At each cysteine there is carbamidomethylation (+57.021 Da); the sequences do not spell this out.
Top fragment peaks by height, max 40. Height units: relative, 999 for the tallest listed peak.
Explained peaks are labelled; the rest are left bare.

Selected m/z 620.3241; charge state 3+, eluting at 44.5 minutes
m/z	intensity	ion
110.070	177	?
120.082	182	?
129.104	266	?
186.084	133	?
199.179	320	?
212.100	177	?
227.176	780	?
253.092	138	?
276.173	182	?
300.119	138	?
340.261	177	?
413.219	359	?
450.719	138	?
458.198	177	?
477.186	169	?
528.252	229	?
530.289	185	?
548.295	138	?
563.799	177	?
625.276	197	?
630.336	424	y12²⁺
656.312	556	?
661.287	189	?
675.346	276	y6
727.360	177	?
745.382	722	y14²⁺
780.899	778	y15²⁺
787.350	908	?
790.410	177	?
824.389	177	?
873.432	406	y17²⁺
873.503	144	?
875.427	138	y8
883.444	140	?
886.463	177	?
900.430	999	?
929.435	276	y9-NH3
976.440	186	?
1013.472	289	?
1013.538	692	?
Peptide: LGQATESLIAEASAGRER
Confidence in the match: 90%
Calculated mass: 1857.9545 Da; Precursor error: -2.1 ppm; Intensity explained: 25%; Cleavages seen: 6 of 17

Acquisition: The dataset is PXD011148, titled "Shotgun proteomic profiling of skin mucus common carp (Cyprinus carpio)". The sample material stems from Cyprinus carpio. Recorded for this sample: material: skin mucus; treatment: non-exposed control; group: non-exposed control. Enzyme: trypsin. Run on TripleTOF 5600.